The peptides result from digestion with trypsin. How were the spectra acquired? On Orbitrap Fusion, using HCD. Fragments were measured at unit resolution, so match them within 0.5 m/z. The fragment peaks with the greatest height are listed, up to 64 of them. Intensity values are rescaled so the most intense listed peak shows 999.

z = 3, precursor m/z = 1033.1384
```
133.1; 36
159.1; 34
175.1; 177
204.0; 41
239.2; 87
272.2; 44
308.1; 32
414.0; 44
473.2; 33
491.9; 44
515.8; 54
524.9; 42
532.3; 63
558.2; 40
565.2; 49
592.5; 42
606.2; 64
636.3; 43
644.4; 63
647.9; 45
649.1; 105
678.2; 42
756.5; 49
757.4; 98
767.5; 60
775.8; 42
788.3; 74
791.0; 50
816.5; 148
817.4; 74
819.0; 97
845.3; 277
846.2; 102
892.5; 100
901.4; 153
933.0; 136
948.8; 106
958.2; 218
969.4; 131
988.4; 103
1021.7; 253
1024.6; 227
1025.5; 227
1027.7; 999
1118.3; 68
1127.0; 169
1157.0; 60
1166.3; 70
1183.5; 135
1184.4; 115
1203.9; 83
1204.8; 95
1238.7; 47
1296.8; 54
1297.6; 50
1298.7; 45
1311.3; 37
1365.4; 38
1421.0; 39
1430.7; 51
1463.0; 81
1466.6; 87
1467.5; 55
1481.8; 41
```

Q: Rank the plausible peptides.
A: HTMHVGRGGDVFGDTSFLSNHGGSSGSTHR
Estimated confidence: very high

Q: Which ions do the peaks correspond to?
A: 175.1 (y1), 491.9 (y10++), 524.9 (b10++), 592.5 (y12++), 606.2 (b5), 644.4 (y6), 647.9 (b12++), 649.1 (y13++), 788.3 (y8), 816.5 (y16++), 819.0 (b16-H2O++ or b24+++), 845.3 (y9), 846.2 (y9 isotope), 892.5 (b17-H2O++), 901.4 (b17++), 948.8 (b18-H2O++), 958.2 (b18++), 1127.0 (b21++), 1183.5 (y12), 1184.4 (y12 isotope), 1466.6 (b14), 1467.5 (b14 isotope)

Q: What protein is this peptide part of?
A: Cdc42 effector protein 1 (CDC42EP1, Q00587), residues 47 to 76.